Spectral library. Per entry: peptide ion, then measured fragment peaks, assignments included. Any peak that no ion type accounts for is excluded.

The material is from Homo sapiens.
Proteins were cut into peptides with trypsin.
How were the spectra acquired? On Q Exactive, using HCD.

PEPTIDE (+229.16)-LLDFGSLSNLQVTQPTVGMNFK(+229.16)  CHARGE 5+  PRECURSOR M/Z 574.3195
862.4856:0.19 = b6
844.4767:0.16 = b6-H2O
825.4474:0.23 = y5
808.4198:0.10 = y5-NH3
775.4595:0.19 = b5
718.4308:0.12 = b4
637.3881:0.26 = y3
620.3594:0.10 = y3-NH3
571.3658:0.69 = b3
561.8116:0.05 = y8(2+)
523.3440:0.25 = y2
456.3369:0.11 = b2
376.2750:0.58 = y1
343.2544:0.12 = b1
315.2578:0.04 = a1
315.1665:0.04 = internal-LSN
242.1491:0.05 = internal-LQ
230.1700:0.27 = intact tag
230.1132:0.08 = internal-TQ
212.1029:0.03 = internal-TQ-H2O
202.0817:0.08 = internal-SN
201.1234:0.10 = internal-SL
199.1083:0.05 = internal-PT
183.1132:0.04 = internal-SL-H2O
181.0968:0.12 = internal-PT-H2O
173.1281:0.11 = internal-SL-CO
171.1128:0.11 = internal-PT-CO
120.0809:1.00 = F immonium
104.0528:0.09 = M immonium
101.0713:0.16 = Q immonium
How sure: almost certain